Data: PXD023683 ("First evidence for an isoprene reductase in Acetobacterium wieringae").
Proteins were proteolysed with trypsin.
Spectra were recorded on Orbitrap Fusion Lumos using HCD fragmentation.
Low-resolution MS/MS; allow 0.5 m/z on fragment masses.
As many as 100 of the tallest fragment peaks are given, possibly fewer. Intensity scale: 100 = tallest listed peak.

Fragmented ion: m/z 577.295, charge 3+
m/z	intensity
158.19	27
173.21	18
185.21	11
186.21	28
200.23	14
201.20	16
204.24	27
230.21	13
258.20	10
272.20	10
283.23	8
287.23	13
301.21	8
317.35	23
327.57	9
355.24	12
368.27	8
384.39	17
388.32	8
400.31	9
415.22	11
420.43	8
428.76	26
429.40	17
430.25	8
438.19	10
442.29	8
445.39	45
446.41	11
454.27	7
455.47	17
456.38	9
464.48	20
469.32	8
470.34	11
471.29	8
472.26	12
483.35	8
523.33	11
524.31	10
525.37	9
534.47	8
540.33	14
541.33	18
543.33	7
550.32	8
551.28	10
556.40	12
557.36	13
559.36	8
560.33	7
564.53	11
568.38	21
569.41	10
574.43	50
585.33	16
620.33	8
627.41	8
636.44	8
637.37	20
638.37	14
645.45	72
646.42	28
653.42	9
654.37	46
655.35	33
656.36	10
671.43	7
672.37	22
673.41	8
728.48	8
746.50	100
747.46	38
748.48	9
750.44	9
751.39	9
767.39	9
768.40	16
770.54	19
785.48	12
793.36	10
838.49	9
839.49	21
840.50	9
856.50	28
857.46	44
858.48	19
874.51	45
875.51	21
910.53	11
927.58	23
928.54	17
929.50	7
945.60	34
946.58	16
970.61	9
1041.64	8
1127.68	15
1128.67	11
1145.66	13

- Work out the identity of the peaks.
  y(2) +GK 204.24
y(3) +L 317.35
y(4) +A 388.32
y(5) +G 445.39
y(6) +E 574.43
y(7) +A 645.45
y(8) +T 746.50
y(9) +Q 874.51
y(10) +A 945.60
y(12) +SL 1145.66
b(2) +NA 186.21
b(4) +ND 415.22
b(5) +G 472.26
b(6) +I 585.33
b(7) +S 672.37
b(8) +L 785.48
b(9) +A 856.50
b(11)++ +QT 543.33
y(6)-H2O 556.40
y(7)-H2O 627.41
y(8)-H2O 728.48
y(11)-NH3 1041.64
b(3)-NH3 283.23
b(5)-H2O 454.27
b(7)-H2O 654.37
b(8)-NH3 768.40
b(9)-H2O 838.49
b(11)-H2O++ 534.47
a(2) 158.19
a(3) 272.20
y(6)-NH3 or a(6) 557.36
y(5) isotope 446.41
y(7) isotope 646.42
b(7) isotope 673.41
y(8) isotope 747.46
y(9) isotope 875.51
y(10) isotope 946.58

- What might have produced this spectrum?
  NANDGISLAQTAEGALGK
Confidence: 0.99